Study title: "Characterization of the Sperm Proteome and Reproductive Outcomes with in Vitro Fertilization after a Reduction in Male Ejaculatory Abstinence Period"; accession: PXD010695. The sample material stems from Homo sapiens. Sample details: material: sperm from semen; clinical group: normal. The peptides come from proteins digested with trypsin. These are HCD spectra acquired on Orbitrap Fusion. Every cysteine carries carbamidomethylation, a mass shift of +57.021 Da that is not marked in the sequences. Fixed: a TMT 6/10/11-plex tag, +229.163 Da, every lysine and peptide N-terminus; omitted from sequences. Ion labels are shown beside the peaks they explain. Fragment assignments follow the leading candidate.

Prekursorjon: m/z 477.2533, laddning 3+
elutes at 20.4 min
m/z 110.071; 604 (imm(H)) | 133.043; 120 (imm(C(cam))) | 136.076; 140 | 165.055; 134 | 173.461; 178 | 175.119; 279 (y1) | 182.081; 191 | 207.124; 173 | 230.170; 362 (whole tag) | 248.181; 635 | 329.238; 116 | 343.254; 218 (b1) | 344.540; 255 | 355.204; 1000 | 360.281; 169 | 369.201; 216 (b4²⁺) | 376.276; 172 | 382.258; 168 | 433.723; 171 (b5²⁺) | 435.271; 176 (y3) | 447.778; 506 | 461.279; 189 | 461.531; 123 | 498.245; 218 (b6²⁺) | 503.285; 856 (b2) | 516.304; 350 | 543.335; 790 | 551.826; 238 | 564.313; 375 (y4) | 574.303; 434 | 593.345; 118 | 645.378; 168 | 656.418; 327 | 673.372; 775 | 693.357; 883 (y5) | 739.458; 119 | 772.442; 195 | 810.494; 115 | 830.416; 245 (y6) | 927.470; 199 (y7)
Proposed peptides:
1. LCPHEEFLR (firm)
Elemental formula: C61[13C]4H101N16[15N]O17S
Calculated mass: 1428.7387 Da
Precursor error: -0.4 ppm
Intensity explained: 39%
Bond coverage: 7 of 8
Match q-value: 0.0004
From protein: Caspase-4 (CASP4, P49662)
Location: 108-116
Organism: Homo sapiens